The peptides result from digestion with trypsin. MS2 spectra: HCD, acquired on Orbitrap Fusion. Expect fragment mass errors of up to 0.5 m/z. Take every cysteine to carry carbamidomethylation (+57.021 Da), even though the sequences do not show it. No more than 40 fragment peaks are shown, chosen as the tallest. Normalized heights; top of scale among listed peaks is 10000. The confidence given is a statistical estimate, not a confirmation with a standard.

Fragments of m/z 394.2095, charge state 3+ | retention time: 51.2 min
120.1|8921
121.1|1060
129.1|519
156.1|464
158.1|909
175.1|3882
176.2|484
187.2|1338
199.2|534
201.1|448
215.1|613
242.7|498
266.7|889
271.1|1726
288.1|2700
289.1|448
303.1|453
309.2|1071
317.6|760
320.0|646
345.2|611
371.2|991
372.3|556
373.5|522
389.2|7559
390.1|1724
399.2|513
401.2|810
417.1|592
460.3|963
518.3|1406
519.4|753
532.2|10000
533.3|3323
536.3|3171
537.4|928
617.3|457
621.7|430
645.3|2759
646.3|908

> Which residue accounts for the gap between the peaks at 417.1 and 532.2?
The spacing of 115.1 matches aspartate (D), whose residue mass is 115.0.

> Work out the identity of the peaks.
y1	175.1
y4	536.3
b3	417.1
b4	532.2
b4 2+	266.7
b5	645.3
y1-NH3	158.1
y3-H2O	371.2
y4-H2O	518.3
b3-H2O	399.2
b2-NH3 or y2-NH3	271.1
b2 or y2	288.1
y3 or a3	389.2
immonium F	120.1
b4 M+1	533.3
y4 M+1	537.4
b5 M+1	646.3

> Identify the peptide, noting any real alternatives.
* MREDLFTLR - 99%

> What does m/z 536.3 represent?
The ion y4 accounts for m/z 536.3: the last 4 residues (FTLR), charge 1+.

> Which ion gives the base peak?
The peak at m/z 532.2 is b4: the first 4 residues (MRED), charge 1+.